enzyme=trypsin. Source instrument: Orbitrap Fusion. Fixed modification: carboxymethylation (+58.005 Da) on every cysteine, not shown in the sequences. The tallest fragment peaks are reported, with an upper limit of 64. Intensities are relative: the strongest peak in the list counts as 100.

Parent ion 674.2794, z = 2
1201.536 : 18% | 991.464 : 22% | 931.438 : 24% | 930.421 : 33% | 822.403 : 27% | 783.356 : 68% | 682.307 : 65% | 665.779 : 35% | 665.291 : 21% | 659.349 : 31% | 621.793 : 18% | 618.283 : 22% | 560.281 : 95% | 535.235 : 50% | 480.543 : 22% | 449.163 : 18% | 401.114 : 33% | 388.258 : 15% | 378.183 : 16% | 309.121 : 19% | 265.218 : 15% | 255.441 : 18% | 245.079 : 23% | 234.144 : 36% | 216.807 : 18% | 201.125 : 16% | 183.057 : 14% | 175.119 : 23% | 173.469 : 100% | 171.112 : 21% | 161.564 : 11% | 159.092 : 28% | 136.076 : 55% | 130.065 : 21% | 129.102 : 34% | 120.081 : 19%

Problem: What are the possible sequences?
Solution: QCQFTFGEDSK - 99%

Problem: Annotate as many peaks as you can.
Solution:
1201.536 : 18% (none) | 991.464 : 22% (none) | 931.438 : 24% (none) | 930.421 : 33% (y8) | 822.403 : 27% (none) | 783.356 : 68% (y7) | 682.307 : 65% (y6) | 665.779 : 35% (none) | 665.291 : 21% (none) | 659.349 : 31% (none) | 621.793 : 18% (none) | 618.283 : 22% (none) | 560.281 : 95% (none) | 535.235 : 50% (y5) | 480.543 : 22% (none) | 449.163 : 18% (int FGED) | 401.114 : 33% (b3-NH3) | 388.258 : 15% (none) | 378.183 : 16% (none) | 309.121 : 19% (none) | 265.218 : 15% (none) | 255.441 : 18% (none) | 245.079 : 23% (none) | 234.144 : 36% (y2) | 216.807 : 18% (none) | 201.125 : 16% (none) | 183.057 : 14% (none) | 175.119 : 23% (none) | 173.469 : 100% (none) | 171.112 : 21% (none) | 161.564 : 11% (none) | 159.092 : 28% (none) | 136.076 : 55% (none) | 130.065 : 21% (none) | 129.102 : 34% (y1-H2O) | 120.081 : 19% (immonium F)